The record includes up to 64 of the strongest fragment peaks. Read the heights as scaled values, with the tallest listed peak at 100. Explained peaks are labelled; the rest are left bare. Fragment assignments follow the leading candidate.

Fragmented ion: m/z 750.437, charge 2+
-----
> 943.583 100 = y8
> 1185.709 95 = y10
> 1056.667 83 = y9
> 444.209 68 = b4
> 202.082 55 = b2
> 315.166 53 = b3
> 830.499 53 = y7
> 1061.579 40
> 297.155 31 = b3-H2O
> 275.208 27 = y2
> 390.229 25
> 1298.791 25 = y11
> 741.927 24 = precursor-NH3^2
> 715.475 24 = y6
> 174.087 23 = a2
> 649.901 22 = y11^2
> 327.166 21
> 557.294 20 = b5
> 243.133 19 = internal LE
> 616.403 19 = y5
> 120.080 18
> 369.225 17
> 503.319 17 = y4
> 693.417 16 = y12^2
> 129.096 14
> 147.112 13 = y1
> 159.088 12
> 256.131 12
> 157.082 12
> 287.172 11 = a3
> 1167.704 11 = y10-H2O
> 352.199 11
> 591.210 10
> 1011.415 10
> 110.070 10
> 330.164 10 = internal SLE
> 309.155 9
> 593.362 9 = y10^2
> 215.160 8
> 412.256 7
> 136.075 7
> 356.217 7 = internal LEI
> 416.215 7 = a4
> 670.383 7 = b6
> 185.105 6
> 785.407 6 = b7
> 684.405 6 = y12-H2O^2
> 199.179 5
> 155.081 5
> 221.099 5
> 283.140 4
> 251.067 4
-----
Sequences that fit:
#1 NSLEILDVLIDKK	very strong, 99%
PTMs: none | Calculated monoisotopic mass: 1498.8607 Da | Intensity explained: 76% | Bonds covered: 11 of 12 | Source protein: Prefoldin subunit 3 (HPBE_LOCUS10629, A0A183FRX4) | Protein's organism: Heligmosomoides polygyrus | Residues whose order the peaks leave open: I10-D11

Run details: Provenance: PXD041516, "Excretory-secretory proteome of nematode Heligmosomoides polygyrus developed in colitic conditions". The sample is from Heligmosomoides polygyrus bakeri. The sample: material: excretory-secretory products; time: L4 stage (6 days post infection). Digested with trypsin. The peptides were measured on LTQ Orbitrap Elite.